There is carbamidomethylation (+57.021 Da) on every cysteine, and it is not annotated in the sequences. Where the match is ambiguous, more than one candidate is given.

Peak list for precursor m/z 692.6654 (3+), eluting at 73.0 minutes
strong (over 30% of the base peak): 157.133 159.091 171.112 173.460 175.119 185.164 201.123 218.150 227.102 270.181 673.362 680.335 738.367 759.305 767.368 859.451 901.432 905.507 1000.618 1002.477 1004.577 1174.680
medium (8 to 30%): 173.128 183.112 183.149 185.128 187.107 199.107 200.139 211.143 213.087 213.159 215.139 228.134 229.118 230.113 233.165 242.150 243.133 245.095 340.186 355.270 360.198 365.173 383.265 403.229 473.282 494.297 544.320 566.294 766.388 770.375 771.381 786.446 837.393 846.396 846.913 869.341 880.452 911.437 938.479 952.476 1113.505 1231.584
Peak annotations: 218.150 is y2 | 494.297 is y4 | 738.367 is y6 | 901.432 is y7 | 1002.477 is y8 | 1231.584 is y10 | 846.396 is y14^2+ | 171.112 is b2 | 270.181 is b3 | 200.139 is y2-18 | 201.123 is y2-17 | 1113.505 is y9-17 | 837.393 is y14-18^2+
Interpretation: GIVDPESFTQTYDEYIAK
Estimated probability: 0.99
PTMs: none
Elemental formula: C94H138N20O33
Intensity explained: 22%
Bonds covered: 9 of 17
Observed mass: 2074.974 Da
Order not fixed by the main ion series: G1-I2, P5-F8, T9-Q10, D13-E14, Y15-I16, A17-K18

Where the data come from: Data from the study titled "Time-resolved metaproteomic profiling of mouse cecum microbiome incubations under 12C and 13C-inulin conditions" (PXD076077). Protein digestion was performed with trypsin. Fragment spectra were generated by HCD and measured on Orbitrap Fusion.